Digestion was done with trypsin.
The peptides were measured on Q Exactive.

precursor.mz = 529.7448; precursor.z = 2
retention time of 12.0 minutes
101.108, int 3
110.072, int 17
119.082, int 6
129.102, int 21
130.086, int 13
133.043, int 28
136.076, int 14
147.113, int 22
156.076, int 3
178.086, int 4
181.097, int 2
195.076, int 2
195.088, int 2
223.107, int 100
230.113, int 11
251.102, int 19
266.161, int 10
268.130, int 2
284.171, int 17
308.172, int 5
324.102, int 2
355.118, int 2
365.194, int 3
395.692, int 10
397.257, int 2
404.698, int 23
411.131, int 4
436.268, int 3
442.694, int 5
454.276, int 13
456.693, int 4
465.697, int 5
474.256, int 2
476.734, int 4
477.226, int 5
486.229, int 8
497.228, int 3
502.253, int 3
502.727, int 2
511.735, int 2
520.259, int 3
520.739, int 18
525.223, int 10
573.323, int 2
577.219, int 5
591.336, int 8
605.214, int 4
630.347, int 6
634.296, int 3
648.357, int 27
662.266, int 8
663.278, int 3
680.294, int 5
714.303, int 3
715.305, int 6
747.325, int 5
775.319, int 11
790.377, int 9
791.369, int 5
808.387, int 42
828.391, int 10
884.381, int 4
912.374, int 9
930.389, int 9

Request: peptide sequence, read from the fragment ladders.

The precursor ion (m/z 529.7448, charge 2+) has a neutral mass of 1057.475 Da.

We read the y series from the C-terminus, starting from water plus a proton (19.018):
y1 147.113: +128.095 = K
y2 284.171: +137.058 = H
y3 397.257: +113.086 = L/I
y4 454.276: +57.019 = G
y5 591.336: +137.060 = H
y6 648.357: +57.021 = G
y7 808.387: +160.030 = C(+57.02)
How far from the last y ion to MH+? 250.10 = a gap that may be S + Y (this step gives no order)

Start at 1.007 (a proton) and follow the b series from the N-terminus:
b2 251.102: +250.095 = a gap that may be S + Y (this step gives no order)
b3 411.131: +160.029 = C(+57.02)
b5 605.214: +194.083 = a gap that may be G + H (this step gives no order)
b7 775.319: +170.105 = a gap that may be A + V, or G + L/I (this step gives no order)
b8 912.374: +137.055 = H
Whole peptide (MH+, less water) minus the last b ion: 128.10 = K

Result: <250.095>C[Carbamidomethyl]GHGLHK, incomplete where a mass is shown. Any L could be I.

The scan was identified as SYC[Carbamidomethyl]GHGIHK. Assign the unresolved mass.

250.095: SY, 250.095 by calculation
The whole peptide comes to 1057.476 Da, against 1057.475 measured.

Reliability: 99%
Peak labels: 101.11 (imm. K), 110.07 (imm. H), 129.10 (y1-18), 130.09 (y1-17), 133.04 (imm. C(cam)), 136.08 (imm. Y), 147.11 (y1), 195.09 (int(GH)), 223.11 (a2), 251.10 (b2), 266.16 (y2-18), 284.17 (y2), 308.17 (int(HGI)), 324.10 (int(YC[Carbamidomethyl])), 355.12 (int(C[Carbamidomethyl]GH)), 365.19 (int(GHGI)), 397.26 (y3), 404.70 (y7^2), 411.13 (b3), 436.27 (y4-18), 454.28 (y4), 456.69 (b8^2), 486.23 (y8^2), 520.74 (precursor-18^2), 577.22 (a5), 591.34 (y5), 605.21 (b5), 648.36 (y6), 747.33 (a7), 775.32 (b7), 808.39 (y7), 884.38 (a8), 912.37 (b8)